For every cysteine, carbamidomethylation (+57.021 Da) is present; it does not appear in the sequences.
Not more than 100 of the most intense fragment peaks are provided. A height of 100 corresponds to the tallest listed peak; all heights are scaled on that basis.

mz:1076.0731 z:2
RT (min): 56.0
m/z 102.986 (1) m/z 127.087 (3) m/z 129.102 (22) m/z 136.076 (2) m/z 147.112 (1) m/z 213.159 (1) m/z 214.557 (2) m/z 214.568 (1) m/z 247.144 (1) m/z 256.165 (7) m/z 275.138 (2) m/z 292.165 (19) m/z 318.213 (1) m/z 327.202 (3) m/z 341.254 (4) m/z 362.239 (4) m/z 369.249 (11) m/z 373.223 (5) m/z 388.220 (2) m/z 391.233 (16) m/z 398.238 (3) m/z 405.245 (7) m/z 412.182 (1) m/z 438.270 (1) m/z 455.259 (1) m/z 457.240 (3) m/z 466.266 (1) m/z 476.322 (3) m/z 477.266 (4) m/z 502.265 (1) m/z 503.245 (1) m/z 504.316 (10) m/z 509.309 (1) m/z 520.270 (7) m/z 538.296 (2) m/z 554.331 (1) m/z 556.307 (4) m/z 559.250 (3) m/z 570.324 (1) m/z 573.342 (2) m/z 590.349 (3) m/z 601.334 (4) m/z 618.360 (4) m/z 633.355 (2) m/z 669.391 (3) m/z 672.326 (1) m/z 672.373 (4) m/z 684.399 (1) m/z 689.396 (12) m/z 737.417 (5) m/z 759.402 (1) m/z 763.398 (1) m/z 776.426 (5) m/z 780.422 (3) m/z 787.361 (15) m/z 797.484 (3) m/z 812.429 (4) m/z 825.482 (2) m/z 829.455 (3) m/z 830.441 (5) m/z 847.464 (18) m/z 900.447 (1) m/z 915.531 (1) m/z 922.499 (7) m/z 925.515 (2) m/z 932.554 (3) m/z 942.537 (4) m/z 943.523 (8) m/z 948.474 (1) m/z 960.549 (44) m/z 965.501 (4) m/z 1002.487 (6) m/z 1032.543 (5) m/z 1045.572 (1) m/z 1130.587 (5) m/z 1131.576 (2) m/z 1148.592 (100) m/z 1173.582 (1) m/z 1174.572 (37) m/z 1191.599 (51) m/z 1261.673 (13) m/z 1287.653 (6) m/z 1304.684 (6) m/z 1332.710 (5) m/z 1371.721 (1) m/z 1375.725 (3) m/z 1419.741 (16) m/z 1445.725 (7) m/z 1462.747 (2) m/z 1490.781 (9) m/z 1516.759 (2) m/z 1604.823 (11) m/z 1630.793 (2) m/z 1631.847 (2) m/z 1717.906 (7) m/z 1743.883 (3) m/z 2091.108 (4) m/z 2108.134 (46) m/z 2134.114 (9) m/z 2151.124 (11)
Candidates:
* YKVLNASAIPEGQFIDSK(carb)K, probability 0.90
Mods: carbamylation on K18; Monoisotopic mass: 2150.1372 Da; Error: -2.6 ppm; Bond coverage: 15 of 18; Neutral mass: 2150.132 Da
Labelled peaks:
y10: 1191.599
b9: 960.549
y10-NH3: 1174.572
y1-H2O: 129.102
b2: 292.165
b8: 847.464
b3: 391.233
b6: 689.396
p: 2151.124
b4: 504.316
b9-NH3: 943.523
y13-NH3: 1445.725
y4: 520.270
y3: 405.245
y11-NH3: 1287.653
y11: 1304.684
b8-NH3: 830.441
b3-H2O: 373.223
b7: 776.426
b9-H2O: 942.537
b5: 618.360
b6-NH3: 672.373
y8: 965.501
int KVL: 341.254
b5-NH3: 601.334
a9: 932.554
y12: 1375.725
int VLNA: 398.238
int PEGQF: 559.250
int VLN: 327.202
y16-NH3: 1743.883
y6: 780.422
b8-H2O: 829.455
a4: 476.322
b2-NH3: 275.138
y3-NH3: 388.220
Y immonium: 136.076
y14-NH3: 1516.759
y15-NH3: 1630.793
y5: 633.355
y13: 1462.747
y6-NH3: 763.398
b7-NH3: 759.402
y4-H2O: 502.265
y2: 318.213
b13: 1371.721
y8-NH3: 948.474
y1: 147.112
y4-NH3: 503.245
int PEGQ: 412.182
y10-H2O: 1173.582
int VL: 213.159

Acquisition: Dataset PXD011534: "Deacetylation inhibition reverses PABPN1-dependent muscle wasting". In terms of species, the sample is from Mus musculus. Recorded for this sample: genotype: PABPN1 knockdown (shRNA); extract: acetyl-lysine peptide enrichment. The peptides result from digestion with trypsin. The instrument in this experiment was Q Exactive.